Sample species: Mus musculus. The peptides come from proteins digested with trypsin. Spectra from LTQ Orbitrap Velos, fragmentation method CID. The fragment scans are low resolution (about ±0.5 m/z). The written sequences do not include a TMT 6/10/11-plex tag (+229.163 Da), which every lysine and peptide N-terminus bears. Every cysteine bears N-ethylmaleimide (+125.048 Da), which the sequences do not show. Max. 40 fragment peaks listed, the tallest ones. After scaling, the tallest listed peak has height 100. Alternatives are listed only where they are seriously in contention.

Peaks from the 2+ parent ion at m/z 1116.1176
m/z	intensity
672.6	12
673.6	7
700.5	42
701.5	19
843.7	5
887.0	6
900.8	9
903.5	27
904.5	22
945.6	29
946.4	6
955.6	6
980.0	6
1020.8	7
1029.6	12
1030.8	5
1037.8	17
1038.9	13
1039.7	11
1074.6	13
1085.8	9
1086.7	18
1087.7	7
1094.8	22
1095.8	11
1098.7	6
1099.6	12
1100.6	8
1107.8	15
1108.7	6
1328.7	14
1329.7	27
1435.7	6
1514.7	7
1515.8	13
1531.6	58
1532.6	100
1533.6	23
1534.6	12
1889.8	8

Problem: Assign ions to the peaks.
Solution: 903.5: y7, 1531.6: y13, 700.5: b2, 955.6: b5, 1086.7: b6, 1328.7: b8, 843.7: b11++, 900.8: b12++, 672.6: a2, 701.5: b2 M+1, 1087.7: b6 M+1

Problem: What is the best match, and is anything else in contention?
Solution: LKPGTMIEWGNNWAR
Estimated confidence: 0.99
Could also be: none in contention

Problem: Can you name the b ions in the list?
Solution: b2, b5, b6, b8, b11 and b12.

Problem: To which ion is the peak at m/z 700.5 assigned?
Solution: The ion at m/z 700.5 is b2, corresponding to the first 2 residues (LK), charge 1+.

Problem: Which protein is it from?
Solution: Protein NipSnap homolog 1 (Nipsnap1, O55125), residues 192 to 206.

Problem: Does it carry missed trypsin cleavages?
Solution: None present.